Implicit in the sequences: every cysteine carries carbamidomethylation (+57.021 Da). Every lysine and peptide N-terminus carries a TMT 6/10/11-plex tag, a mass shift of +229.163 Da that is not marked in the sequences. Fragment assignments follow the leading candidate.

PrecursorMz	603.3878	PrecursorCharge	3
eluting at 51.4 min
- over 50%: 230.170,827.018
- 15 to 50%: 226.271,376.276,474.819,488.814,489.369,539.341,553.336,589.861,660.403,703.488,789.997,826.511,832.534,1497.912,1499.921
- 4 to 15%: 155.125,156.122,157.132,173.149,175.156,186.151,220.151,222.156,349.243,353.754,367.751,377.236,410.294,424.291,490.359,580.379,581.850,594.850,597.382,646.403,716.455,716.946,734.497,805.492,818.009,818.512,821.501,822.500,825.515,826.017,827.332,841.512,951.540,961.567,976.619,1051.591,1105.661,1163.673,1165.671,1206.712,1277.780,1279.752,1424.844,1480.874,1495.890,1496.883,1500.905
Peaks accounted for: y1 (376.276), y4 (703.488), y5 (832.534), b4 (976.619), b4 2+ (488.814), b5 (1105.661), b5 2+ (553.336), b6 (1206.712), b7 2+ (660.403), b8 2+ (716.946), b6-H2O 2+ (594.850), precursor-H2O 3+ (597.382), whole tag (230.170)
Peptide: KEIFETLIK
Confidence: 95%
Mods: only the fixed ones; Precursor error: -0.7 ppm; Share of listed intensity explained: 33%; Protein match: Glutamine--fructose-6-phosphate aminotransferase [isomerizing] 2 (GFPT2, O94808)

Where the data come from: Organism of origin: Homo sapiens. Sample details: strain: SaOS-2; material: osteosarcoma cells; tmt mix: MST4 overexpression and empty vector control, three replicates each. Peptides were produced with trypsin as the protease. How were the spectra acquired? On Orbitrap Fusion, using HCD.